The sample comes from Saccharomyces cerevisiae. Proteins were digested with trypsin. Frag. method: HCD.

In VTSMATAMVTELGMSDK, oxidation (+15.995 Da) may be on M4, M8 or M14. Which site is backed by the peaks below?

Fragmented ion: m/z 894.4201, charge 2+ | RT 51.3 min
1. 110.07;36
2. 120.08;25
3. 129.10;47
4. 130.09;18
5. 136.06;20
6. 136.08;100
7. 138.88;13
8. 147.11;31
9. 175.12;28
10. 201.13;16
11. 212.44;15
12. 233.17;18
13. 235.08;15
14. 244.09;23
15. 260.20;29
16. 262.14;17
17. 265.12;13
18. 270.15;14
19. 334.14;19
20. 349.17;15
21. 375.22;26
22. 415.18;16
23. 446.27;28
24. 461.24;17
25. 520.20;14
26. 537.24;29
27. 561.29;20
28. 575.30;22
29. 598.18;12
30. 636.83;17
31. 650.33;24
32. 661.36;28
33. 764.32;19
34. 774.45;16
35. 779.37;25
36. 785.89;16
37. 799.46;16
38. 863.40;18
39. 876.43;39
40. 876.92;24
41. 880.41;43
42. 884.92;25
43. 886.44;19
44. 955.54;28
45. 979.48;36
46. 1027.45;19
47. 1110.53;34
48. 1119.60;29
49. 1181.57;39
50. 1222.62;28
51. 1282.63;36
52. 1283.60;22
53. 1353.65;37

Compatible with y11 at 1181.57, y12 at 1282.63 and y13 at 1353.65: M4. Not compatible: M8. Localization to M4 is in line with y8 at 880.41, y11 at 1181.57 and y13 at 1353.65; localization to M14 is not. The modified residue is M4: VTSM[Oxidation]ATAMVTELGMSDK.

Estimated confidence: 0.99
Identified fragments: y1-H2O (129.10), y1-NH3 (130.09), y1 (147.11), b2 (201.13), y2 (262.14), b3-H2O (270.15), y3 (349.17), y5 (537.24), y6 (650.33), y7 (779.37), y8-NH3 (863.40), y8 (880.41), y9 (979.48), y10 (1110.53), y11 (1181.57), y12 (1282.63), y13 (1353.65)